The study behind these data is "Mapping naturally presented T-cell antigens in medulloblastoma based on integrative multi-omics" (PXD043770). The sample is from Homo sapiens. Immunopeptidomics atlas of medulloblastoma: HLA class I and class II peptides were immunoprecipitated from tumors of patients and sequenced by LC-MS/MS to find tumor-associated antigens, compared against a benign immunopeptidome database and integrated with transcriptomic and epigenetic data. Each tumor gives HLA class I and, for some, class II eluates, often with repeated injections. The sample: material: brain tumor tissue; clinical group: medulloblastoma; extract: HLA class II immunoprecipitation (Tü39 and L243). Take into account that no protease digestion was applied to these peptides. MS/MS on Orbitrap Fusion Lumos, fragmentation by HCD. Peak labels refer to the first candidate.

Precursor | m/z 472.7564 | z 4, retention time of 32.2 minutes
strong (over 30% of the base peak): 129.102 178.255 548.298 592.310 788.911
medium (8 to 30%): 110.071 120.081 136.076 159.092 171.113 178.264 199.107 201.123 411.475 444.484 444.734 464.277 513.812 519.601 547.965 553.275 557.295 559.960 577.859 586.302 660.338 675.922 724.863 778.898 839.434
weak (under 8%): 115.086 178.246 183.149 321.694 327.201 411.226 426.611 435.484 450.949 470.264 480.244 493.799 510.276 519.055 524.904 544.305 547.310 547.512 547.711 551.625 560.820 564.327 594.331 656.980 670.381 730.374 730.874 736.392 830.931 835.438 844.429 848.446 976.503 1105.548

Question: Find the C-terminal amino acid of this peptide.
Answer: S, that is, serine.

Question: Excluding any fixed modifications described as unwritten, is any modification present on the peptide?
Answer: No, there is none to report.

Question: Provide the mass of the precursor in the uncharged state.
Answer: 1886.996 Da. Working: subtract the proton mass 1.00728 from the m/z, then multiply by 4.

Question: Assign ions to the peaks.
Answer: y7 = 848.45 | y8 +Q = 976.50 | y9 +E = 1105.55 | y9^2 = 553.28 | y11^2 +TI = 660.34 | y12^2 +E = 724.86 | y13^2 +K = 788.91 | y14^2 +T = 839.43 | y14^3 = 559.96 | y15^3 +P = 592.31 | y15^4 = 444.48 | b6 = 670.38 | b14^2 = 835.44 | b14^3 = 557.30 | y2-H2O = 201.12 | y8-NH3^2 = 480.24 | a2 = 183.15 | PTK internal = 327.20 | y15^4 iso1 = 444.73

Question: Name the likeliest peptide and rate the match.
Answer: LPTKETIEQEKRSEIS 99%